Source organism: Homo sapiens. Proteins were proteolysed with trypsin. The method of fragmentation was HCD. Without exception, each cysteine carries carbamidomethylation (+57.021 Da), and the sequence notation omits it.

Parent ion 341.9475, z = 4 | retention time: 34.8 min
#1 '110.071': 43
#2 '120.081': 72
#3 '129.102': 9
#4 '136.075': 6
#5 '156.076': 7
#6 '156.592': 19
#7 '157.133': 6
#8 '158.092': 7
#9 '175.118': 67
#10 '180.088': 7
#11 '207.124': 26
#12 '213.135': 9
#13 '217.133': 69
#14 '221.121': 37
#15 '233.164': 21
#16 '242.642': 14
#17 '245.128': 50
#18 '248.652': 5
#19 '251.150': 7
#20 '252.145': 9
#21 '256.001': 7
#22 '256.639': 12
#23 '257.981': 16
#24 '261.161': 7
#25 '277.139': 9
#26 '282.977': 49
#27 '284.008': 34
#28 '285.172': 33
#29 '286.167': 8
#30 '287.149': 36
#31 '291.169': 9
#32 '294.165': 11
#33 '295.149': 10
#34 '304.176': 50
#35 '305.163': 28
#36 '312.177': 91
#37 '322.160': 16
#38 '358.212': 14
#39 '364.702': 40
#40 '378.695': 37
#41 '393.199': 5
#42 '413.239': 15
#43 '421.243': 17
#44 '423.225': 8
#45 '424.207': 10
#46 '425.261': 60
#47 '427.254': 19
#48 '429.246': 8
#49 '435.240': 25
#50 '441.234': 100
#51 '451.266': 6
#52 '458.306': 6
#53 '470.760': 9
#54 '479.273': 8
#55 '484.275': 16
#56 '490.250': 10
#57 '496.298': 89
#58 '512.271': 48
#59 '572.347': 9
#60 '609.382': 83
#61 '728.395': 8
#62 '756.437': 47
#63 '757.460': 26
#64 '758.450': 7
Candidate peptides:
1. FRHAPFLALHR | 99%
Chemical formula: C65H97N21O12
Mass error: -1.2 ppm
Intensity explained: 75%
Protein match: DNA-binding protein REPIN1 (REPIN1, Q9BWE0)
Residues: 94-104
Fragment matches: 175.118 (y1); 312.177 (y2); 156.592 (y2^2+); 425.261 (y3); 213.135 (y3^2+); 496.298 (y4); 248.652 (y4^2+); 609.382 (y5); 427.254 (y7^2+); 285.172 (y7^3+); 304.176 (b2); 441.234 (b3); 221.121 (b3^2+); 512.271 (b4); 256.639 (b4^2+); 305.163 (b5^2+); 378.695 (b6^2+); 435.240 (b7^2+); 470.760 (b8^2+); 158.092 (y1-NH3); 294.165 (y2-H2O); 295.149 (y2-NH3); 479.273 (y4-NH3); 286.167 (b2-H2O); 287.149 (b2-NH3); 423.225 (b3-H2O); 424.207 (b3-NH3); 413.239 (a3); 484.275 (a4); 217.133 (internal PF-CO); 233.164 (internal FL-CO); 245.128 (internal PF); 251.150 (internal LH); 261.161 (internal FL); 358.212 (internal PFL); 429.246 (internal APFL); 110.071 (imm(H)); 120.081 (imm(F))